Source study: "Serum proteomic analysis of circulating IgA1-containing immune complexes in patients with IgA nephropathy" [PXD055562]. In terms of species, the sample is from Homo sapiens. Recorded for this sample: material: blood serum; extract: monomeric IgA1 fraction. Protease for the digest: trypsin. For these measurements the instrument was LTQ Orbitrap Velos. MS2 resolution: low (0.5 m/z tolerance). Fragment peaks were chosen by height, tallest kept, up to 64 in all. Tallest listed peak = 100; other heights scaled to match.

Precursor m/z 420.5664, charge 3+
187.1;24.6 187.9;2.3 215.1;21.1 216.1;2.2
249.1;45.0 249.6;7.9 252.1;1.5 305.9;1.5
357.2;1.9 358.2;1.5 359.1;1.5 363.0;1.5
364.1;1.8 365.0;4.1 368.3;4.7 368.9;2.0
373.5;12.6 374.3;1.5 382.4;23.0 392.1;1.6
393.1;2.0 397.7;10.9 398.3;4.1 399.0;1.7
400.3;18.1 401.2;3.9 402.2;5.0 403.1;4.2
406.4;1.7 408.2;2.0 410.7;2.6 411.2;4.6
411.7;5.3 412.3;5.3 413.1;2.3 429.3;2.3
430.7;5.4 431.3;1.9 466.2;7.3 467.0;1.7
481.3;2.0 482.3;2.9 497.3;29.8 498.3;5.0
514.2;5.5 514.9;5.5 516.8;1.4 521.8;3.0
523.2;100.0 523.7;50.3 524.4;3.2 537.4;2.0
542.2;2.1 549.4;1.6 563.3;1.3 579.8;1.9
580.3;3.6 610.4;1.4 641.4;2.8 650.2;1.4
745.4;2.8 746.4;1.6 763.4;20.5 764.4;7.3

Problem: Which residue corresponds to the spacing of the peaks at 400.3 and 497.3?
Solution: A residue mass of 97.1, that of proline (P), matches the observed gap of 97.0.

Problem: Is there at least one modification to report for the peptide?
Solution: The answer is no.

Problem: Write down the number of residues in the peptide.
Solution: 11 residues long.

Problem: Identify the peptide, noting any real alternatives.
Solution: TLNHPSLPPQR, probability 0.99

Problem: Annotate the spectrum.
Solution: 400.3 -> y3 | 497.3 -> y4 | 249.1 -> y4 2+ | 397.7 -> y7 2+ | 523.2 -> y9 2+ | 215.1 -> b2 | 763.4 -> b7 | 382.4 -> b7 2+ | 430.7 -> b8 2+ | 373.5 -> b7-H2O 2+ | 187.1 -> a2 | 401.2 -> y3 iso1 | 498.3 -> y4 iso1 | 764.4 -> b7 iso1

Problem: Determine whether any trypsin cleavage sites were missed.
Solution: None.

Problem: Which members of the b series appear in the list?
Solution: b2, b7 and b8.

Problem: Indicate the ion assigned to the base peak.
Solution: At m/z 523.2: y9 2+, corresponding to the last 9 residues (NHPSLPPQR), charge 2+.

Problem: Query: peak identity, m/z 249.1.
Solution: m/z 249.1 represents y4 2+, namely the last 4 residues (PPQR), charge 2+.